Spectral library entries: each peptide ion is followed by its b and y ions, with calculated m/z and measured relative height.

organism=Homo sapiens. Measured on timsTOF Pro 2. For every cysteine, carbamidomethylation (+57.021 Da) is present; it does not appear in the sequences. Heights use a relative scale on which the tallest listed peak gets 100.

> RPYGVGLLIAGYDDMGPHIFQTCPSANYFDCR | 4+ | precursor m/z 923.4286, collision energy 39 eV
335.150:68 "y2"
450.177:26 "y3"
520.816:69 "b10²⁺"
565.240:84 "y9²⁺"
597.245:50 "y4"
630.336:64 "b6"
645.255:68 "y10²⁺"
688.372:32 "b13²⁺"
743.420:53 "b7"
760.308:53 "y5"
811.406:66 "b15²⁺"
856.504:65 "b8"
874.351:40 "y6"
945.388:32 "y7"
969.588:42 "b9"
1006.941:35 "y16²⁺"
1032.420:64 "y8"
1035.451:100 "y17²⁺"
1097.647:53 "b11"
1129.473:56 "y9"
1201.602:50 "b22²⁺"
1281.617:48 "b23²⁺"
1289.504:47 "y10"
1326.041:37 "y22²⁺"
1361.560:42 "y23²⁺"

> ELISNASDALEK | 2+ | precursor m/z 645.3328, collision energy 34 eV
356.218:43 "b3"
389.239:45 "y3"
460.277:45 "y4"
662.336:40 "y6"
733.373:56 "y7"
847.416:19 "y8"
934.448:100 "y9"
1047.532:31 "y10"
1143.553:31 "b11"

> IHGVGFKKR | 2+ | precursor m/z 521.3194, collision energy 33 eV
251.150:100 "b2"
308.172:40 "b3"
431.309:42 "y3"
578.377:40 "y4"
635.399:48 "y5"
734.467:86 "y6"
791.489:79 "y7"
928.548:52 "y8"

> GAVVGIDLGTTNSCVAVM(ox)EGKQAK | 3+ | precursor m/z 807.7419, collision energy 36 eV
327.203:47 "b4"
384.224:87 "b5"
497.308:45 "b6"
612.335:99 "b7"
719.345:66 "y13²⁺"
725.419:52 "b8"
769.869:79 "y14²⁺"
782.441:94 "b9"
820.393:90 "y15²⁺"
848.903:40 "y16²⁺"
883.488:25 "b10"
905.445:32 "y17²⁺"
906.471:100 "y8"
962.959:40 "y18²⁺"
984.536:44 "b11"
1019.501:82 "y19²⁺"
1048.012:40 "y20²⁺"
1437.682:58 "y13"